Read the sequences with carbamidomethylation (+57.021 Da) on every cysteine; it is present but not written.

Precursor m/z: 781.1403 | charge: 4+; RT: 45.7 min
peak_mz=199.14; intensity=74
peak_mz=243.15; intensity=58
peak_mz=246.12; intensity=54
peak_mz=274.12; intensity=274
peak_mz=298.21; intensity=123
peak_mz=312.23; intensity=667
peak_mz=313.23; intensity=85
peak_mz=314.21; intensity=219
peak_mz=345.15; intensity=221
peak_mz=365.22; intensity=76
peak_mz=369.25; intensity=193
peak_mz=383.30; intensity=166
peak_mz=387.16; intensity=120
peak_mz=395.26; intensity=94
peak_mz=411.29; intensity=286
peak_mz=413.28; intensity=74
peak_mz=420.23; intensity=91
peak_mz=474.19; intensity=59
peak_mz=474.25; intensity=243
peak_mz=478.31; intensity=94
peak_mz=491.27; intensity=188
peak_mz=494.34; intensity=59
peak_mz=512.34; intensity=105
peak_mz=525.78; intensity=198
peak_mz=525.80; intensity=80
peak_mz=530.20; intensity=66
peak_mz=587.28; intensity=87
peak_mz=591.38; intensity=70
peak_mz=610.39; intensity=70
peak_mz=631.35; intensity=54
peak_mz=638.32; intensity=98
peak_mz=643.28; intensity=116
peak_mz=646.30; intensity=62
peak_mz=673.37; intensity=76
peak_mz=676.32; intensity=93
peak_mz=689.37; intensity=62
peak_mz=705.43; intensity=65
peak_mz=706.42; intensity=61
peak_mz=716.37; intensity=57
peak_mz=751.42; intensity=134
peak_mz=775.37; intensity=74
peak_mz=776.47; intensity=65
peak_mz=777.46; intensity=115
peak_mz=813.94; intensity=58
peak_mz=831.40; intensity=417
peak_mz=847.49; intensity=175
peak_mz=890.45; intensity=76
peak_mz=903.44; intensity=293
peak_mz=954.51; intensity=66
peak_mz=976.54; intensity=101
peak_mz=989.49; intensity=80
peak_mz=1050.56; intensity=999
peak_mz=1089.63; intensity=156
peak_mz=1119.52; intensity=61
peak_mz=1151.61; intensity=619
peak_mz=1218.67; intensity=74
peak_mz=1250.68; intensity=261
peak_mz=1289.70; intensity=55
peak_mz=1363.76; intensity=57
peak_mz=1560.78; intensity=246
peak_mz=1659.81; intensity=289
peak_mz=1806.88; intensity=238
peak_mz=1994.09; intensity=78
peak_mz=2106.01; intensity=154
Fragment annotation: 474.25 (y4); 676.32 (y6); 775.37 (y7); 903.44 (y9); 530.20 (b4); 643.28 (b5); 716.37 (b13++); 1659.81 (b15); 1806.88 (b16); 2106.01 (b19)
Ranking:
1. DHYNIPLVHVDAGDLFLGELAGVSDPETK [90%]
Modifications: none
Molecular formula: C140H213N35O46
Mass error: -2.7 ppm
Bond coverage: 10 of 28
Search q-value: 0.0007
From protein: GMP synthase [glutamine-hydrolyzing] (guaA, B8GVI7)
Protein's organism: Caulobacter vibrioides
Observed mass: 3120.532 Da
Stretches of unproven order: D1-N4, P6-G13, D14-L15, L17-E19, A21-G22, S24-D25, P26-K29

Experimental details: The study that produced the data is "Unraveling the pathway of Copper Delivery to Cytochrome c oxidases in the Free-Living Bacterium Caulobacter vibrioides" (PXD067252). The sample analysed here came from Caulobacter vibrioides NA1000. The sample: strain: NA1000; material: whole cells. enzyme=trypsin. The measurements were made on timsTOF Pro.